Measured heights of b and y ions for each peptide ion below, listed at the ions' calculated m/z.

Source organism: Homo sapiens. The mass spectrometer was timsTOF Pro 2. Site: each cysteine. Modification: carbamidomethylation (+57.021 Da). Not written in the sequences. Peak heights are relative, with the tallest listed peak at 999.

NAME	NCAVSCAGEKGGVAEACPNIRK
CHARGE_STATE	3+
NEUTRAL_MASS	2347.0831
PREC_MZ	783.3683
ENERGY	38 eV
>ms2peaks
275.0808  672 (b2)
303.2139  442 (y2)
346.1180  592 (b3)
394.2158  672 (y6(2+))
416.2980  619 (y3)
445.1864  858 (b4)
529.7742  637 (y9(2+))
532.2184  742 (b5)
579.3084  822 (y10(2+))
627.3937  371 (y5)
645.7819  999 (b13(2+))
681.3005  345 (b14(2+))
745.8218  787 (b15(2+))
787.4243  318 (y6)
793.4094  690 (y15(2+))
828.9279  592 (y16(2+))
858.4614  477 (y7)
908.9433  725 (y17(2+))
949.3502  583 (b9)
952.4593  672 (y18(2+))
987.5040  645 (y8)
1001.9935  902 (y19(2+))
1037.5121  460 (y20(2+))
1058.5411  663 (y9)
1271.6525  195 (y12)
1290.5565  477 (b13)
1399.7474  195 (y13)
1561.6733  477 (b16)
END

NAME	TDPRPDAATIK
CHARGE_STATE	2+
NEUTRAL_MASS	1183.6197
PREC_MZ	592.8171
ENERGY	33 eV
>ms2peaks
432.2816  453 (y4)
503.3188  336 (y5)
682.3155  258 (b6)
715.3985  297 (y7)
753.3526  663 (b7)
824.3897  999 (b8)
925.4374  905 (b9)
968.5524  78 (y9)
1038.5215  148 (b10)
END

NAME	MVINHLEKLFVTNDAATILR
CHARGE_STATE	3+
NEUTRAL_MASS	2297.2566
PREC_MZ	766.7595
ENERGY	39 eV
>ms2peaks
231.1162  320 (b2)
288.2030  302 (y2)
344.2002  459 (b3)
401.2871  447 (y3)
458.2432  436 (b4)
483.2655  436 (b8(2+))
502.3347  279 (y4)
539.8075  372 (b9(2+))
573.3719  395 (y5)
595.3021  192 (b5)
610.8353  412 (y11(2+))
613.3417  639 (b10(2+))
644.4090  999 (y6)
662.8759  500 (b11(2+))
708.3862  232 (b6)
713.3998  395 (b12(2+))
759.4359  343 (y7)
795.9461  523 (y14(2+))
827.9347  470 (b14(2+))
837.4287  354 (b7)
852.4882  784 (y15(2+))
863.4532  325 (b15(2+))
873.4789  488 (y8)
898.9718  459 (b16(2+))
965.5237  343 (b8)
974.5266  645 (y9)
978.0391  511 (y17(2+))
1034.5811  122 (y18(2+))
1073.5950  145 (y10)
1078.6078  139 (b9)
1084.1154  360 (y19(2+))
1220.6633  308 (y11)
1225.6761  337 (b10)
1324.7446  244 (b11)
1333.7474  215 (y12)
END